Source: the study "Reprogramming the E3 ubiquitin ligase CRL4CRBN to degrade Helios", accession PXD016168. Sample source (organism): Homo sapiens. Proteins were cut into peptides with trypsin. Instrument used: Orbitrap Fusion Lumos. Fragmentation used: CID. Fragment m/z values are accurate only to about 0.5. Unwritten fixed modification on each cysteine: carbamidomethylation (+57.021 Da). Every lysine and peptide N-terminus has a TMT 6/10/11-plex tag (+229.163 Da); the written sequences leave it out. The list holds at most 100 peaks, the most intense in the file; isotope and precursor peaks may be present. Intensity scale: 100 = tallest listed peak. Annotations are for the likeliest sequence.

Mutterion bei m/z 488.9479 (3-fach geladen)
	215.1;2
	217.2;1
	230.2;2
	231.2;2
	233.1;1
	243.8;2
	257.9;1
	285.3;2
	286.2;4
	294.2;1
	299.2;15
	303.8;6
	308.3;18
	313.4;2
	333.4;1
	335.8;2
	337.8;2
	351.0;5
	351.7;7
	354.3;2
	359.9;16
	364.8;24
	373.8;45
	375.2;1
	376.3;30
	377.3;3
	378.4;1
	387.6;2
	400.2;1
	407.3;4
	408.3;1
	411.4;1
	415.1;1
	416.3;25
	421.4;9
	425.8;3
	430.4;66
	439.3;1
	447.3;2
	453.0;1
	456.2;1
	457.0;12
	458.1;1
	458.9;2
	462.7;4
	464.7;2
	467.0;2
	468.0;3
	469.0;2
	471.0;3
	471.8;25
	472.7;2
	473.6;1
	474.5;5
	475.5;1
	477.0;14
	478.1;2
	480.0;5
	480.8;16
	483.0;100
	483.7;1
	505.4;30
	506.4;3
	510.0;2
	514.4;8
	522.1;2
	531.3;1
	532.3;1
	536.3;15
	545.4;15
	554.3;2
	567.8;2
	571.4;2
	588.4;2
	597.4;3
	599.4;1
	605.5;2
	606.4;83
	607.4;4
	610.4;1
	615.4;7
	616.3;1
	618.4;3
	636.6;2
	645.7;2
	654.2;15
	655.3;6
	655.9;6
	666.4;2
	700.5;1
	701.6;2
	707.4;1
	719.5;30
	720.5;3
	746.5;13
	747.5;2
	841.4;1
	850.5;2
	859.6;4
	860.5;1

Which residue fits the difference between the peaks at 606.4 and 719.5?
The spacing comes out at 113.1. That corresponds to leucine or isoleucine (L/I), residue mass 113.1.

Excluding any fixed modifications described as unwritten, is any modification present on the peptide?
Negative.

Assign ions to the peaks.
376.3: y1 | 505.4: y2 | 606.4: y3 | 303.8: y3++ | 719.5: y4 | 850.5: y5 | 425.8: y5++ | 514.4: b2 | 615.4: b3 | 308.3: b3++ | 746.5: b4 | 373.8: b4++ | 859.6: b5 | 430.4: b5++ | 480.8: b6++ | 597.4: b3-H2O | 364.8: b4-H2O++ | 421.4: b5-H2O++ | 471.8: b6-H2O++ | 483.0: precursor-H2O+++ | 506.4: y2 M+1 | 607.4: y3 M+1 | 616.3: b3 M+1 | 720.5: y4 M+1 | 747.5: b4 M+1 | 860.5: b5 M+1

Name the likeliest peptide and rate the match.
FHTMITEK
How sure: 99%

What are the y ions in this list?
y1, y2, y3, y4 and y5.

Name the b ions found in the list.
b2, b3, b4, b5 and b6.